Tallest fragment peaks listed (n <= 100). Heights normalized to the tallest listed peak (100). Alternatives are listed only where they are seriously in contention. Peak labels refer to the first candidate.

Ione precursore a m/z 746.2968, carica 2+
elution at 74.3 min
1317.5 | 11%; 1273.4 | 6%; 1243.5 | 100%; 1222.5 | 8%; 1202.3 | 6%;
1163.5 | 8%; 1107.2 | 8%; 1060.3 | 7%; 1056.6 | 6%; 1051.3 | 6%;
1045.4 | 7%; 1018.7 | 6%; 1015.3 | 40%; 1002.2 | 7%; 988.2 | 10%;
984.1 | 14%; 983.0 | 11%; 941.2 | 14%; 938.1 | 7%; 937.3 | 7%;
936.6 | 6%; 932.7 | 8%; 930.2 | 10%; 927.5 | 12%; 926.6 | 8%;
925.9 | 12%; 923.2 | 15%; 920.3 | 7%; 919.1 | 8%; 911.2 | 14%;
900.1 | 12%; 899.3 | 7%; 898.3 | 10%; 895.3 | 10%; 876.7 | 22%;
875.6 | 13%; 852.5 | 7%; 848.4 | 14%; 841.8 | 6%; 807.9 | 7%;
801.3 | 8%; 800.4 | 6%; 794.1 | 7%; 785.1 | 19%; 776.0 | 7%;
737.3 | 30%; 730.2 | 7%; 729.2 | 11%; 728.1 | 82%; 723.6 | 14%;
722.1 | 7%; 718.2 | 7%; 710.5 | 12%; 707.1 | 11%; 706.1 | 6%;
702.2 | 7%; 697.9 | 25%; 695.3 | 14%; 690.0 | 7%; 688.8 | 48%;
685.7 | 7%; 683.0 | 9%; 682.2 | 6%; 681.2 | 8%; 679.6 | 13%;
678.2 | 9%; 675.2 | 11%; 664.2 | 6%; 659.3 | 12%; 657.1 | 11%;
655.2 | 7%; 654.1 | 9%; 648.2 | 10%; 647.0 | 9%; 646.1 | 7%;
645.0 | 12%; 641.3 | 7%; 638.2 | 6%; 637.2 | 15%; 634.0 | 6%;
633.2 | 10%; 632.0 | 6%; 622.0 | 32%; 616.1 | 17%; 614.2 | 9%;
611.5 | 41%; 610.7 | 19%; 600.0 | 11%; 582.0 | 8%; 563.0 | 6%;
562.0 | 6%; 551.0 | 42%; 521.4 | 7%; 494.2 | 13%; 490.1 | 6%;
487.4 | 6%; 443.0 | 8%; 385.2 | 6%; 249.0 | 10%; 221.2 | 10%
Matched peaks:
494.2	y4
551.0	y5
785.1	y7
900.1	y8
1015.3	y9
1243.5	y10
622.0	y10 2+
249.0	b2
707.1	b5
794.1	b6
941.2	b7
1202.3	b10
1317.5	b11
681.2	y6-NH3
923.2	b7-H2O
221.2	a2
737.3	precursor-H2O 2+
Best candidate: TFC(nem)DDSFGGFDR, very strong, 99%
PTMs: N-ethylmaleimide on C3
Molecular formula: C65H86N16O23S
Calculated monoisotopic mass: 1490.5772 Da
Bond coverage: 9 of 11
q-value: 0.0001
Observed mass: 1490.579 Da

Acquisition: The peptides come from proteins digested with trypsin. The instrument was Orbitrap Fusion Lumos, and the fragmentation method was CID. Expect fragment mass errors of up to 0.5 m/z.